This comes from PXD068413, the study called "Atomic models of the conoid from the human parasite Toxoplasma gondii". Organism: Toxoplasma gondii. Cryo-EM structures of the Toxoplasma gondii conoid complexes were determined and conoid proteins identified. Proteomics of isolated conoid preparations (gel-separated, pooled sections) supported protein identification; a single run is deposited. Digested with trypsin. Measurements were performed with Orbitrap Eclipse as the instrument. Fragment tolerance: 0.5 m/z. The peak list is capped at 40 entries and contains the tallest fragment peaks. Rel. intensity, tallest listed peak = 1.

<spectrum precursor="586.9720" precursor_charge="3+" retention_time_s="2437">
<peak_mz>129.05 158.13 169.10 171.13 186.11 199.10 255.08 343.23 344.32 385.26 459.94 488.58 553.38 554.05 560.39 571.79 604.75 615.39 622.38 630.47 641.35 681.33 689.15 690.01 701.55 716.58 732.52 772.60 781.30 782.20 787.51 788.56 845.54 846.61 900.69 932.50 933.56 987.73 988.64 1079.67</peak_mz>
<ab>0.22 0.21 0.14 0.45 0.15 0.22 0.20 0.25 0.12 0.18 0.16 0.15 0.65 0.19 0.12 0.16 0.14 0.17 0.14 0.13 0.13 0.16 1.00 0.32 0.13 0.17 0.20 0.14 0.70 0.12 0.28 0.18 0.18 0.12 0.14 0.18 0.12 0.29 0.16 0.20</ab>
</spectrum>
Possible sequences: {"TPPSPAEFSGSTSLKPR": "99%"}
Modified residues: none; Molecular formula: C77H123N21O26; Error: -0.4 ppm; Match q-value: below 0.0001; Protein's organism: Toxoplasma gondii; Order not shown by the fragments: P5-A6, T12-R17
Peaks accounted for: 158.13 = y1-17 | 171.13 = a2 | 199.10 = b2 | 459.94 = y13^3+ | 553.38 = y16^3+ | 604.75 = y11^2+ | 689.15 = y13^2+ | 701.55 = y6 | 732.52 = y14^2+ | 781.30 = y15^2+ | 788.56 = y7 | 845.54 = y8 | 846.61 = y8 M+1 | 932.50 = y9 | 933.56 = y9 M+1 | 1079.67 = y10